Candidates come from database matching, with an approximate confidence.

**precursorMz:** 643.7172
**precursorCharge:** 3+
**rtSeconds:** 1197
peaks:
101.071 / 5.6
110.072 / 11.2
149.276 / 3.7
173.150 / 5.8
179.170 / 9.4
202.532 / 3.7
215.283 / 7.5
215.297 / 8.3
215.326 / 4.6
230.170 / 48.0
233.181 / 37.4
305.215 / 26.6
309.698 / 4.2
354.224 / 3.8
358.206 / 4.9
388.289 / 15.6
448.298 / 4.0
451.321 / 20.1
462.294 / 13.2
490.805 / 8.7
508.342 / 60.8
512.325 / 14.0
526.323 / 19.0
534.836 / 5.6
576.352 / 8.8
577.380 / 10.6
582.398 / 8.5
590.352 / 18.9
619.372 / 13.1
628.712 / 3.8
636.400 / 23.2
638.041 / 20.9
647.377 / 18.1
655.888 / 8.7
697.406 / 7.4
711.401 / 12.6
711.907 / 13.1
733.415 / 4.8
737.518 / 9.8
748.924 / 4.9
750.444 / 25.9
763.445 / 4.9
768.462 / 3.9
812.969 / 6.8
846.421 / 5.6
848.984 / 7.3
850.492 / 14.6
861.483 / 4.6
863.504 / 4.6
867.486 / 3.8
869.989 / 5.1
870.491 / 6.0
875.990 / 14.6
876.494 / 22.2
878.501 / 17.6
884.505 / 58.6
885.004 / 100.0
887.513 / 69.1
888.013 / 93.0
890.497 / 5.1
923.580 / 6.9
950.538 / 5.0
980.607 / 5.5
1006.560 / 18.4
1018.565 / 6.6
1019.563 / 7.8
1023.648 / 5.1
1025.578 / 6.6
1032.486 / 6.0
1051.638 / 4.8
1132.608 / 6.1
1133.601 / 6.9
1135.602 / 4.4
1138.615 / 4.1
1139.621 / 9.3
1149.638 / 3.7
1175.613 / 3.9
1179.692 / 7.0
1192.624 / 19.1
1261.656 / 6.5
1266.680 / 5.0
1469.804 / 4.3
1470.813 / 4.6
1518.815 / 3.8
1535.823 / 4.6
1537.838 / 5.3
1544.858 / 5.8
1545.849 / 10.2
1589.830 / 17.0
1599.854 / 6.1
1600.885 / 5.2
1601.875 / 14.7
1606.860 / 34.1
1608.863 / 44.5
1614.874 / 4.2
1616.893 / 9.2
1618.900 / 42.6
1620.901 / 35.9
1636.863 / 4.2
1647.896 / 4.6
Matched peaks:
imm. Q	101.071
whole tag	305.215
y1	451.321
b3^2	462.294
b4^2	490.805
y2	508.342
b5^2	526.323
b6^2	590.352
y3-NH3	619.372
y3	636.400
precursor-NH3^3	638.041
b7^2	647.377
b8^2	711.401
b8^2 iso1	711.907
y4-NH3	733.415
b1	737.518
y4	750.444
y5-NH3	861.483
y5	878.501
b3	923.580
b4	980.607
y7	1006.560
a5	1023.648
b5	1051.638
y8	1135.602
b6	1179.692
y9	1192.624
Possible identities:
1. (tmtpro)-K(tmtpro)GEGAQNQGK(tmtpro) (prob. 99%)
Mods: a TMTpro tag on the N-terminus, a TMTpro tag on K1 and a TMTpro tag on K10 | Elemental formula: C64[13C]21H144N18[15N]6O25 | Calculated monoisotopic mass: 1928.1261 Da | Mass error: +1.9 ppm | Intensity explained: 29% | Bond coverage: 9 of 9 | Protein match: Ribosome-binding protein 1 (RRBP1, Q9P2E9) | Organism: Homo sapiens | Neutral mass: 1928.130 Da

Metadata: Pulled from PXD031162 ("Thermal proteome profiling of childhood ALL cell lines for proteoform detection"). The sample was prepared from Homo sapiens. Experimental condition: material: cells; health: childhood B cell precursor acute lymphoblastic leukemia; extract: soluble protein after heat treatment; fraction: 55. Enzymatic digestion was performed using trypsin. MS2 spectra: HCD, acquired on Q Exactive HF.